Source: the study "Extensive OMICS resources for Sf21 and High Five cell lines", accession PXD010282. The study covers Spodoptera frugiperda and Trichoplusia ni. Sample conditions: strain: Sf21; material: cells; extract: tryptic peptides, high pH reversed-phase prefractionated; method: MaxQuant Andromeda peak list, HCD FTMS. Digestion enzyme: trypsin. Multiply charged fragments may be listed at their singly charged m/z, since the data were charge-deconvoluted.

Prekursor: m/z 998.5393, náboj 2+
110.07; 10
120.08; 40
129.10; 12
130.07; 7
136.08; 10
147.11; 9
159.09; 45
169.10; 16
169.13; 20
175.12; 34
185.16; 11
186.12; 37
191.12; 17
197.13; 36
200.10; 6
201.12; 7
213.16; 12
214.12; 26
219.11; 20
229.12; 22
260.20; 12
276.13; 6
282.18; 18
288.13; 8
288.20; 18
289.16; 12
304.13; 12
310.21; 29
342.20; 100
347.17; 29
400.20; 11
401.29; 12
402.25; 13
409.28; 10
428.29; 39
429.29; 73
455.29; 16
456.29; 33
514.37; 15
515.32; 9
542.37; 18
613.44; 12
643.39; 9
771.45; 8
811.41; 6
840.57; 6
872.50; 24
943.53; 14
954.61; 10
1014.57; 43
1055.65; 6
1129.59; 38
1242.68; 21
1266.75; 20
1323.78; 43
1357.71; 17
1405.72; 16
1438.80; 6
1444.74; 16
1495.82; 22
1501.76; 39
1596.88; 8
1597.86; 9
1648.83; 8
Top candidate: NVWTGDGPNTNNIVLILR
Est. probability: 90%
Modifications: none; Molecular formula: C88H142N26O27; Bond coverage: 14 of 17; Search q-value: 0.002; Residues whose order the peaks leave open: N1-V2, P8-N9, N12-I13
Labelled peaks: 175.12 y1, 288.20 y2, 401.29 y3, 514.37 y4, 613.44 y5, 840.57 y7, 954.61 y8, 1055.65 y9, 1266.75 y11, 1323.78 y12, 1438.80 y13, 1495.82 y14, 1596.88 y15, 214.12 b2, 400.20 b3, 186.12 a2, 159.09 immonium W